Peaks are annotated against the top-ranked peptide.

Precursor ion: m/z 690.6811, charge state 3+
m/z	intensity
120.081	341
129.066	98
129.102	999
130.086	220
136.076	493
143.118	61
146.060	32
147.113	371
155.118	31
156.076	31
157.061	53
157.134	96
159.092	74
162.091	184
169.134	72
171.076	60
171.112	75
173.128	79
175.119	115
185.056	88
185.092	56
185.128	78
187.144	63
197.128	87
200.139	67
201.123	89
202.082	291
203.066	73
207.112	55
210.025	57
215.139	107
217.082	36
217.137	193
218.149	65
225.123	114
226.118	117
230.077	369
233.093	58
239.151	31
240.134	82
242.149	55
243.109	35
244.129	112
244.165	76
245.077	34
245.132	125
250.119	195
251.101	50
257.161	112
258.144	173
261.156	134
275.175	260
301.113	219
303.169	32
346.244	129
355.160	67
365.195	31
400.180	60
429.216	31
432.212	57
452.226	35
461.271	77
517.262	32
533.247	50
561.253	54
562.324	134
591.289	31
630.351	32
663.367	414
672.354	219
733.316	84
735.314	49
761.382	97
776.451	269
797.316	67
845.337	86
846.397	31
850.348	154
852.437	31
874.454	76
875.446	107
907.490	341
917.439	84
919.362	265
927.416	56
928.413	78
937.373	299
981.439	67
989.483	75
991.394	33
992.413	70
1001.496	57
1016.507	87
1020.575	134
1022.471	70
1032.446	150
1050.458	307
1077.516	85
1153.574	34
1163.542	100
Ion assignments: 147.113 [y1], 218.149 [y2], 346.244 [y3], 461.271 [y4], 562.324 [y5], 663.367 [y6], 776.451 [y7], 907.490 [y8], 1020.575 [y9], 432.212 [b4], 561.253 [b5], 735.314 [b7], 850.348 [b8], 937.373 [b9], 1050.458 [b10], 1163.542 [b11], 129.102 [y1-H2O], 130.086 [y1-NH3], 200.139 [y2-H2O], 201.123 [y2-NH3], 919.362 [b9-H2O], 1032.446 [b10-H2O]
Leading candidate: KTSDESSDSIIMLTTDKAK [0.99]
Mods: none | Error: +0.8 ppm | Bond coverage: 14 of 18 | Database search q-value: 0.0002 | Protein: Alpha-2-macroglobulin family protein (TDE_2137, Q73KT0) | Protein's organism: Treponema denticola

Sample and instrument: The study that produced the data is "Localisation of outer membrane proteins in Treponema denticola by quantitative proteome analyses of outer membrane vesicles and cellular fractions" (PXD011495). The sample was obtained from Treponema denticola ATCC 35405. Experimental condition: strain: ATCC 35405. Proteins were cut into peptides with trypsin. Instrument = Q Exactive.